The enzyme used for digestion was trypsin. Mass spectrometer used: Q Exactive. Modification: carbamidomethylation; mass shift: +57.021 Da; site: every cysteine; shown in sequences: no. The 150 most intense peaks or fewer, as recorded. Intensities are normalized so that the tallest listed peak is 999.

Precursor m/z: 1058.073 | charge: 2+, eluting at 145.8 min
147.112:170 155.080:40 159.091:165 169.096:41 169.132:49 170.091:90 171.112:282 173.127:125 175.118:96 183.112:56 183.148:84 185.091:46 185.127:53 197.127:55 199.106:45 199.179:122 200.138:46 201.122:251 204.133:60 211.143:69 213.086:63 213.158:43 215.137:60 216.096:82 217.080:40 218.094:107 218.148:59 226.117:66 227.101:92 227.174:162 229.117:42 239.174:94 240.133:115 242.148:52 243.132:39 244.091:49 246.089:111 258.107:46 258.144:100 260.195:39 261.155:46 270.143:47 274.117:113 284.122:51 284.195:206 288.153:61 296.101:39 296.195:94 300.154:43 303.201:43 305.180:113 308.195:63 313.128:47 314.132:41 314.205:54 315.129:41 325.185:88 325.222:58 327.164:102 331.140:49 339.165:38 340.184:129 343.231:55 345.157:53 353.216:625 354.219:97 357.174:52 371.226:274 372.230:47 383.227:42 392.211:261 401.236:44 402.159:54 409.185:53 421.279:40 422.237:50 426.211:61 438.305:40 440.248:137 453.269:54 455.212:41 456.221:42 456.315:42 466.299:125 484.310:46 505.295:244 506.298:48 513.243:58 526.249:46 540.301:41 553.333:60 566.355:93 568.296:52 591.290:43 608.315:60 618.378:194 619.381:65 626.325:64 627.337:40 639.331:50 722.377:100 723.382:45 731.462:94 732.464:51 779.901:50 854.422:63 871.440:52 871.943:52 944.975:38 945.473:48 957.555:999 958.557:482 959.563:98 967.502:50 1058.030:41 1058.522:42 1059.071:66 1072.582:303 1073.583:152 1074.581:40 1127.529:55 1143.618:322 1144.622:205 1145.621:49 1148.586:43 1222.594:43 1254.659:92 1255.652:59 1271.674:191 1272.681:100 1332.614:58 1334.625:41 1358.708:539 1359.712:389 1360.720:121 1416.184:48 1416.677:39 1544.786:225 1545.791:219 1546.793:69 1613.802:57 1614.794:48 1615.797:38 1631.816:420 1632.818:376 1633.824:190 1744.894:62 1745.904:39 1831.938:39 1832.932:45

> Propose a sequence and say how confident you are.
GILSISWSQADPELLLSSAK
Match confidence: 99%

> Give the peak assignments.
147.112 y1
159.091 W immonium
171.112 b2
185.091 DP-CO internal
199.106 PE-CO internal
199.179 IL-CO internal
200.138 y2-H2O
201.122 y2-NH3
213.086 DP internal
215.137 EL-CO internal
216.096 SQ internal
218.148 y2
227.101 PE internal
227.174 IL internal
243.132 EL internal
274.117 SW internal
284.122 ADP internal
284.195 b3
288.153 y3-NH3
296.195 ILS-H2O internal
305.180 y3
314.205 ILS internal
315.129 QAD internal
340.184 PEL internal
343.231 a4
353.216 b4-H2O
354.219 b4-H2O isotope
371.226 b4
372.230 b4 isotope
392.211 y4
401.236 LSIS internal
402.159 SQAD internal
453.269 PELL internal
455.212 DPEL internal
456.315 a5
466.299 b5-H2O
484.310 b5
505.295 y5
506.298 y5 isotope
553.333 b6-H2O
566.355 PELLL internal
618.378 y6
619.381 y6 isotope
627.337 y12-H2O²⁺
731.462 y7
732.464 y7 isotope
957.555 y9
958.557 y9 isotope
959.563 y9 2nd isotope
1072.582 y10
1073.583 y10 isotope
1074.581 y10 2nd isotope
1143.618 y11
1144.622 y11 isotope
1145.621 y11 2nd isotope
1254.659 y12-NH3
1271.674 y12
1272.681 y12 isotope
1358.708 y13
1359.712 y13 isotope
1360.720 y13 2nd isotope
1544.786 y14
1545.791 y14 isotope
1546.793 y14 2nd isotope
1613.802 y15-H2O
1614.794 y15-H2O isotope
1615.797 y15-H2O 2nd isotope
1631.816 y15
1632.818 y15 isotope
1633.824 y15 2nd isotope
1744.894 y16
1745.904 y16 isotope
1831.938 y17
1832.932 y17 isotope